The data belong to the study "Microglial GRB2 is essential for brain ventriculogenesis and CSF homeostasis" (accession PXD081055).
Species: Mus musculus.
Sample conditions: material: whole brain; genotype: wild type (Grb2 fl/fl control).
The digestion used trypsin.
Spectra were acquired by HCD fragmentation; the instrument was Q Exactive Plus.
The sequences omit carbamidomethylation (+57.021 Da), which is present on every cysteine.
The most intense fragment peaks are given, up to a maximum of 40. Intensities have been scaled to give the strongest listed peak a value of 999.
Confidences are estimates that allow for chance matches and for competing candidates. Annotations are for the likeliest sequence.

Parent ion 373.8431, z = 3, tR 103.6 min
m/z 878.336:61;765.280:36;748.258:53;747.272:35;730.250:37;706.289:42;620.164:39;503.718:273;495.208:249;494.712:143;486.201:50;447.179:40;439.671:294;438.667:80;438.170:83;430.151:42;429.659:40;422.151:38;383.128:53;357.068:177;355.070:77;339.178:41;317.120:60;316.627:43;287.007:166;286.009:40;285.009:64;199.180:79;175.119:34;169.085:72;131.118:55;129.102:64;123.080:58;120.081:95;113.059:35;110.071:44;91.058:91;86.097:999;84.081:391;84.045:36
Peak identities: none
Likeliest peptide: not identified
Observed mass: 1118.507 Da